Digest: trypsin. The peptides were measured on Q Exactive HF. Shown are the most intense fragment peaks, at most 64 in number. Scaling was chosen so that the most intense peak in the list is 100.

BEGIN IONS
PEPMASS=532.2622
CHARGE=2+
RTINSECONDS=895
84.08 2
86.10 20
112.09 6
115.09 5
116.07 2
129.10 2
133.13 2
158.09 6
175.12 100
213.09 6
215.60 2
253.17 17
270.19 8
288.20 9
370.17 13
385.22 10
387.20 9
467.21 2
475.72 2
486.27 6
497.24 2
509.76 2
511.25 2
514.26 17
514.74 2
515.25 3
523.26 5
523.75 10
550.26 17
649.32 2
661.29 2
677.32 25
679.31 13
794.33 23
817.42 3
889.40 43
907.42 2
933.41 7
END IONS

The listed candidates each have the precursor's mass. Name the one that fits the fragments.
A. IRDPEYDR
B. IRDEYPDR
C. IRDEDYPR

B = IRDEYPDR. Number of matched b and y ions: 7 for A, 11 for B and 9 for C.

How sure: 0.99
Assigned peaks:
- y1 +R, 175.12
- y3 +PD, 387.20
- y4 +Y, 550.26
- y5 +E, 679.31
- y6 +D, 794.33
- y7^2 +R, 475.72
- b2 +IR, 270.19
- b3 +D, 385.22
- b4 +E, 514.26
- b5 +Y, 677.32
- b7 +PD, 889.40
- y1-NH3, 158.09
- y3-NH3, 370.17
- y5-H2O, 661.29
- y7-NH3, 933.41
- y7-NH3^2, 467.21
- b2-NH3, 253.17
- b4-NH3, 497.24
- a4, 486.27
- precursor-H2O^2, 523.26
- precursor-NH3^2, 523.75
- internal PD, 213.09
- L/I immonium, 86.10
- R-NH3 immonium, 112.09